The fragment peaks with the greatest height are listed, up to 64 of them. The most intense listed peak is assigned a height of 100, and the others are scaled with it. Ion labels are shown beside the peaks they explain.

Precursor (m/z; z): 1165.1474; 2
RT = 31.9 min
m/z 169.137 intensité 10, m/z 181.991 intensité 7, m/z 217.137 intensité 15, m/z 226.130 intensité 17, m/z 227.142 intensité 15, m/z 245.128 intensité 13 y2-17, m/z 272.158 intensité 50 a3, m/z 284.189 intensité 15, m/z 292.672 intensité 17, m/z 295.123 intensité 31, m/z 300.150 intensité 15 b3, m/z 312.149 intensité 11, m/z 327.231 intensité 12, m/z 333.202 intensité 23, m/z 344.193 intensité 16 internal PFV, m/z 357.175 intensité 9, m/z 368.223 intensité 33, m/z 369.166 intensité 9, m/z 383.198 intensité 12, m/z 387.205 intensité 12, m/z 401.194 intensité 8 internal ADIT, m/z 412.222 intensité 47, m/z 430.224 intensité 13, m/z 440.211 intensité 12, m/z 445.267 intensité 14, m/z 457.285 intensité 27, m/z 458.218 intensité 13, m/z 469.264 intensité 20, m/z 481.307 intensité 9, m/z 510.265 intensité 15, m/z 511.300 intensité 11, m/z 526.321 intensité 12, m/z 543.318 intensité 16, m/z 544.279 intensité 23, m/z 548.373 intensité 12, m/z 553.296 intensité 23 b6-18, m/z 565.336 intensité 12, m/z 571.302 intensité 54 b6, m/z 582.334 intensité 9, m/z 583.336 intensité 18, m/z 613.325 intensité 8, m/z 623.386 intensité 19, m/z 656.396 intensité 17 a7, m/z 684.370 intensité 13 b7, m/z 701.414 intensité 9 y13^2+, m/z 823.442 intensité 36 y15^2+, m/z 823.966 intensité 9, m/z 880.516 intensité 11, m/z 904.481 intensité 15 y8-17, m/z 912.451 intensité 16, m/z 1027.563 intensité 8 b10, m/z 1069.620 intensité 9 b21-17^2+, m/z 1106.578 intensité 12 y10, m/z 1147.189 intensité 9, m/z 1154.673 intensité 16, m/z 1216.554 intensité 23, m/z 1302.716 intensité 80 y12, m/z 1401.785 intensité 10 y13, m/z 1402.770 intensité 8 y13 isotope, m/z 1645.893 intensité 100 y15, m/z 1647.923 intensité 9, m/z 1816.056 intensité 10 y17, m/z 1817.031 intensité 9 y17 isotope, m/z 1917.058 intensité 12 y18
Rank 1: IADITGLPFVPVANKFEALASR 90%
Modified residues: none
Elemental formula: C108H173N27O30
Intensity explained: 45%
Bond coverage: 8 of 21
Protein match: fumarate hydratase (LOC724321, A0A7M7MPS0)
Location: 297-318
Organism: Apis mellifera
Stretches of unproven order: I1-D3, P8-F9, P11-V12, A13-R22

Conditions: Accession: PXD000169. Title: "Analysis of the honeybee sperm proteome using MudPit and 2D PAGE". Taxon: Apis mellifera. Semen from mature males pooled, sperm pelleted by repeated centrifugation in Hayes solution; trypsin digestion; MudPIT: strong cation exchange then C18 reverse-phase HPLC on Agilent QTOF; 2D PAGE spots on C18 with Agilent ion trap. The sample: material: sperm; time: adult male, 2-3 weeks after emergence; method: MudPIT, strong cation exchange then C18, Agilent QTOF. Proteolytic enzyme: trypsin.